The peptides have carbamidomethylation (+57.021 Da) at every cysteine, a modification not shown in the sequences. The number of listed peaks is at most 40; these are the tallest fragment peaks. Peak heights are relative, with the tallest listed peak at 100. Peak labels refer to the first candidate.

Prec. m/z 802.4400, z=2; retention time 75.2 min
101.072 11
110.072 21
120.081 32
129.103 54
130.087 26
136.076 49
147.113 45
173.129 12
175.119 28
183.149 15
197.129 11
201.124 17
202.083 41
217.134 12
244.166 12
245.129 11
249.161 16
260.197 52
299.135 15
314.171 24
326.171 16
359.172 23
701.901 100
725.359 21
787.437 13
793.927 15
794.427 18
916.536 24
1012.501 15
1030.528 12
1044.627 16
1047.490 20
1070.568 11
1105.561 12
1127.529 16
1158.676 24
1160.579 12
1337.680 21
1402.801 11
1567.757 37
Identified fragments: y_1 +K 147.113; y_2 +L 260.197; y_8 916.536; y_9 +K 1044.627; y_10 +N 1158.676; y_12 +PF 1402.801; y_12²⁺ 701.901; b_2 +SN 202.083; b_3 +P 299.135; y_1-H2O 129.103; y_1-NH3 130.087; parent-NH3²⁺ 793.927; int(PF-CO) 217.134; int(PF) 245.129; int(NPF) 359.172; imm F 120.081; parent-NH3²⁺+i 794.427
Plausible peptides:
1) SNPFNKEELTAILK, high, 99%
Elemental formula: C72H118N18O23; Calculated monoisotopic mass: 1602.8617 Da; Mass error: +2.3 ppm; Intensity explained: 55%; Backbone bonds with an ion: 7 of 13; Protein's organism: Homo sapiens

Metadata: Sample species: Homo sapiens. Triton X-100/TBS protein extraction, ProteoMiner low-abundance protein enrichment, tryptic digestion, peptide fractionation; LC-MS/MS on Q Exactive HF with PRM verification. Conditions of this sample: material: bladder tissue; method: LC-MS/MS, Q Exactive HF. Fragmentation was done with HCD.